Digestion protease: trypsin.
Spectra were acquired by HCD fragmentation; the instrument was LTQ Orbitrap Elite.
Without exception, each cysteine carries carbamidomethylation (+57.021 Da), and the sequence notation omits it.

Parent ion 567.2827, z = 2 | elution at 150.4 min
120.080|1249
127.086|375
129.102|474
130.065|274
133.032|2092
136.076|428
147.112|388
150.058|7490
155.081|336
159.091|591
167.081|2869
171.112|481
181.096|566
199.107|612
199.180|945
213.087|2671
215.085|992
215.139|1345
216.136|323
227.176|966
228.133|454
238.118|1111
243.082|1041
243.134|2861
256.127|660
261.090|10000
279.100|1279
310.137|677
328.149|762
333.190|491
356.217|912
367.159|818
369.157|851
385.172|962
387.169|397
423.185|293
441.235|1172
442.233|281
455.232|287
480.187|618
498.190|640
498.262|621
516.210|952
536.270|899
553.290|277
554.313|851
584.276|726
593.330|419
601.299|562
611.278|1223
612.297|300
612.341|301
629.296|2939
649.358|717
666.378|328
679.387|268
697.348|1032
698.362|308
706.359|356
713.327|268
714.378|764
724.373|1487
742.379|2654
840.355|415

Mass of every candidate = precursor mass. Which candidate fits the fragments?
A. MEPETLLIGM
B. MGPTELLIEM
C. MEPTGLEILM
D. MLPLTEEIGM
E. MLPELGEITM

Candidate B.

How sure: secure, 99%
Peak identities: y2-H2O at 261.090 | y1 at 150.058 | b6 at 629.296 | int. EL at 243.134 | b7 at 742.379 | b7-H2O at 724.373 | int. EL-CO at 215.139 | y2 at 279.100 | int. PTEL at 441.235 | int. GPT-H2O at 238.118 | int. LL at 227.176 | int. GPTE at 385.172 | b5 at 516.210 | int. LL-CO at 199.180 | int. ELL at 356.217 | b4-H2O at 369.157 | int. PTE at 328.149 | int. PTE-H2O at 310.137 | int. GPT at 256.127 | int. PT at 199.107 | int. PT-H2O at 181.096 | a6 at 601.299 | int. PT-CO at 171.112 | b4 at 387.169 | int. GP-CO at 127.086 | int. GP at 155.081